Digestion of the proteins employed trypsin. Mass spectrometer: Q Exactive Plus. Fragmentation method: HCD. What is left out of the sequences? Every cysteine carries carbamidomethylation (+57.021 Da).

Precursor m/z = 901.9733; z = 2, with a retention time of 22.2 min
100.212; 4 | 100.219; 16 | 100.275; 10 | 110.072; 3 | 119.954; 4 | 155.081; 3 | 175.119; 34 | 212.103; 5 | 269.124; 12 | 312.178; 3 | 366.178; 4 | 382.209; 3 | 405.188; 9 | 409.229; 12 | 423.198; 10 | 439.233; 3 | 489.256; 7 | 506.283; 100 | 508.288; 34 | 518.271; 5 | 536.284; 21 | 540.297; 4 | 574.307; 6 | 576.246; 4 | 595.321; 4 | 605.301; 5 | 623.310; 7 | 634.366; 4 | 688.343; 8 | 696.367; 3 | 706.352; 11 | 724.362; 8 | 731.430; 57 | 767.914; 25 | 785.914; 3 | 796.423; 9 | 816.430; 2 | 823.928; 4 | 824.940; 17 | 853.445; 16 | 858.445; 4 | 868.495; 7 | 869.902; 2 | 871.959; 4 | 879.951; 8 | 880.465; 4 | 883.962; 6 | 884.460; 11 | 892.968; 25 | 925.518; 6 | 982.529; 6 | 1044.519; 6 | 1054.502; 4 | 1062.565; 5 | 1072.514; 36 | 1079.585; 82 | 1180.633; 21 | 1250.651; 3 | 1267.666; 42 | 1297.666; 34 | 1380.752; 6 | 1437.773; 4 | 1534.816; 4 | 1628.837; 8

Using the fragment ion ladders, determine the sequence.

The 2+ precursor at m/z 901.9733 corresponds to a neutral mass of 1801.932 Da.

The y ladder begins at 19.018 (water plus a proton) and is read from the C-terminus:
y1 175.119: +156.101 = R
y2 312.178: +137.059 = H
y3 409.229: +97.051 = P
y4 506.283: +97.054 = P
y6 731.430: +225.147 = maybe K + P; order not shown
y7 868.495: +137.065 = H
y8 925.518: +57.023 = G
y9 982.529: +57.011 = G
y10 1079.585: +97.056 = P
y11 1180.633: +101.048 = T
y12 1267.666: +87.033 = S
y13 1380.752: +113.086 = L/I
y14 1437.773: +57.021 = G
y15 1534.816: +97.043 = P
The gap from the last y ion to the whole peptide (MH+) is 268.12, which corresponds to an unassigned stretch

b series (read from the N-terminus; start 1.007, a proton):
b2 155.081: +154.074 = maybe G + P; order not shown
b3 212.103: +57.022 = G
b4 269.124: +57.021 = G
b5 366.178: +97.054 = P
b6 423.198: +57.020 = G
b7 536.284: +113.086 = L/I
b8 623.310: +87.026 = S
b9 724.362: +101.052 = T
b? 1072.514: +348.152 = an unassigned stretch
b? 1297.666: +225.152 = maybe K + P; order not shown
b? 1628.837: +331.171 = an unassigned stretch
From the end of the b ladder to the whole peptide (MH+, less water): 156.09 = R

Reading, N- to C-terminus: <gap 154.074>GGPGLSTPGGH<gap 225.152>PPHR (unresolved stretches are given as masses). Read L as L or I.

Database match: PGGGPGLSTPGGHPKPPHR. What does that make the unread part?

PG accounts for the 154.074 gap (calc. 154.074).
PK accounts for the 225.152 gap (calc. 225.148).
Its calculated mass is 1801.934 Da, and the precursor gives 1801.932.

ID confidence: 99%
Matched peaks:
mz,ion
506.283,y(4)
1079.585,y(10)
731.430,y(6)
1267.666,y(12)
1072.514,b(13)
508.288,a(7)
175.119,y(1)
1297.666,b(15)
767.914,y(15)^2
892.968,precursor-H2O^2
536.284,b(7)
1180.633,y(11)
824.940,y(17)^2
853.445,y(18)^2
269.124,b(4)
409.229,y(3)
706.352,b(9)-H2O
423.198,b(6)
796.423,y(16)^2
405.188,b(6)-H2O
1628.837,b(18)
724.362,b(9)
868.495,y(7)
489.256,y(4)-NH3
623.310,b(8)
1380.752,y(13)
1044.519,a(13)
925.518,y(8)
982.529,y(9)
574.307,int PGGHPK
605.301,b(8)-H2O
212.103,b(3)
518.271,b(7)-H2O
1062.565,y(10)-NH3
540.297,y(10)^2
1534.816,y(15)
1437.773,y(14)
595.321,a(8)
366.178,b(5)
1054.502,b(13)-H2O
312.178,y(2)
110.072,imm H
696.367,a(9)
1250.651,y(12)-NH3
155.081,b(2)
816.430,y(17)-NH3^2